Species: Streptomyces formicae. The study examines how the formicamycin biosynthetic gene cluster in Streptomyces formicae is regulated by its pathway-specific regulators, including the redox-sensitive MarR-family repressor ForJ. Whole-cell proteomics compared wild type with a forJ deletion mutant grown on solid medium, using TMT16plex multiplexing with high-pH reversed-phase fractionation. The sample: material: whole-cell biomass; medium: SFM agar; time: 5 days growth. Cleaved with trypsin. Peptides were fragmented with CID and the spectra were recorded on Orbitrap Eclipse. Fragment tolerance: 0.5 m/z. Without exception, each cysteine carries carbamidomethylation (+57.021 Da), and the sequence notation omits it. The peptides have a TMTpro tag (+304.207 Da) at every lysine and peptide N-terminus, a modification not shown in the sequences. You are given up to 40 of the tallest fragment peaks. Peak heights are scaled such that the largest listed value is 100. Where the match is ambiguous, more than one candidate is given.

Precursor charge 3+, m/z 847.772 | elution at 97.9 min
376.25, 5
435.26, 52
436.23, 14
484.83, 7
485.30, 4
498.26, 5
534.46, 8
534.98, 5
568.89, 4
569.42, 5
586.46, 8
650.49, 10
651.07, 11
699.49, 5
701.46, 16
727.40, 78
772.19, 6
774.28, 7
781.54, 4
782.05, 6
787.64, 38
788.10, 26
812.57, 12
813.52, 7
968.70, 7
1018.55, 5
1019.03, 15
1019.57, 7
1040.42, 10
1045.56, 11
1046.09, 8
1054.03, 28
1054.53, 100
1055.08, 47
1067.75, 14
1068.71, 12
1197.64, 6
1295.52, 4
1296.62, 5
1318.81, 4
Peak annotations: b1 at 376.25 | y4 at 435.26 | y4 13C at 436.23 | b7++ at 484.83 | b3 at 586.46 | b4 at 699.49 | b5 at 812.57 | b5 13C at 813.52 | b7 at 968.70 | b18++ at 1018.55 | b19++ at 1054.53 | b8 at 1067.75 | b8 13C at 1068.71
Putative peptide: APILIGVVSYGDGCGSQGAPGVY 0.90
PTMs: only the fixed ones; Elemental formula: C107[13C]7H178N26[15N]2O35S; Theoretical neutral mass: 2540.2906 Da; Share of listed intensity explained: 40%; Cleavages seen: 8 of 22; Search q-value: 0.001; Protein match: Secreted trypsin-like serine protease (KY5_4673c, A0A291QDB6); Taxon: Streptomyces formicae; Neutral mass: 2540.294 Da; Stretches of unproven order: P2-I3, G6-V7, S9-G18, P20-Y23